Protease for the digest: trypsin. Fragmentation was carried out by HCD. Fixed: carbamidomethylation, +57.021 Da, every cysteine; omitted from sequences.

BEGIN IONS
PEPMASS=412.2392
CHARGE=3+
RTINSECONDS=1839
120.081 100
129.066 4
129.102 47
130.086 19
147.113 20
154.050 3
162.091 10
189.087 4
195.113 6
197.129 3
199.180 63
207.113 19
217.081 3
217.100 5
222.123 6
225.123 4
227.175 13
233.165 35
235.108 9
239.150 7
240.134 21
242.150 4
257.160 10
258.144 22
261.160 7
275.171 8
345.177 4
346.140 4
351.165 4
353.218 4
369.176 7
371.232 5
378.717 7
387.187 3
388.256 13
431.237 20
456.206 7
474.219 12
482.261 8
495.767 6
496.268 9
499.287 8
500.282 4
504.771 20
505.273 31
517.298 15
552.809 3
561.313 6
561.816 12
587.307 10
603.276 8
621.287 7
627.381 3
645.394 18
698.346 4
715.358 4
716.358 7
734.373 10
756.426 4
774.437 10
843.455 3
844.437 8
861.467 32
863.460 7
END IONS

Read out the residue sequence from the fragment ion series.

For the precursor at m/z 412.2392 in charge state 3+, the neutral mass is 1233.696 Da.

The y series is read from the C-terminus and starts from water plus a proton (19.018):
y1 147.113: +128.095 = K
y2 275.171: +128.058 = Q
y3 388.256: +113.085 = L/I
y4 517.298: +129.042 = E
y5 645.394: +128.096 = K
y6 774.437: +129.043 = E
y7 861.467: +87.030 = S
The gap from the last y ion to the whole peptide (MH+) is 373.24, which corresponds to a stretch that the mass alone does not identify

The steps fix [373.24]SEKELQK, where a mass stands for residues that they leave open. L = Leu or Ile.

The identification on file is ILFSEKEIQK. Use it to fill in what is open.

373.24 Da is ILF, whose residues add up to 373.237.
Peptide mass: 1233.697 Da (calculated).

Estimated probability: 99%
Fragment assignments: 147.11 = y1; 275.17 = y2; 388.26 = y3; 517.30 = y4; 645.39 = y5; 774.44 = y6; 861.47 = y7; 431.24 = y7^2; 504.77 = y8^2; 561.31 = y9^2; 227.18 = b2; 129.10 = y1-18; 130.09 = y1-17; 257.16 = y2-18; 258.14 = y2-17; 371.23 = y3-17; 499.29 = y4-18; 627.38 = y5-18; 756.43 = y6-18; 378.72 = y6-18^2; 843.46 = y7-18; 844.44 = y7-17; 495.77 = y8-18^2; 199.18 = a2; 189.09 = internal SE-28; 207.11 = internal FS-28; 217.08 = internal SE; 233.17 = internal LF-28; 235.11 = internal FS; 242.15 = internal IQ; 261.16 = internal LF; 345.18 = internal SEK; 369.18 = internal EKE-18; 387.19 = internal EKE; 474.22 = internal SEKE; 120.08 = imm. F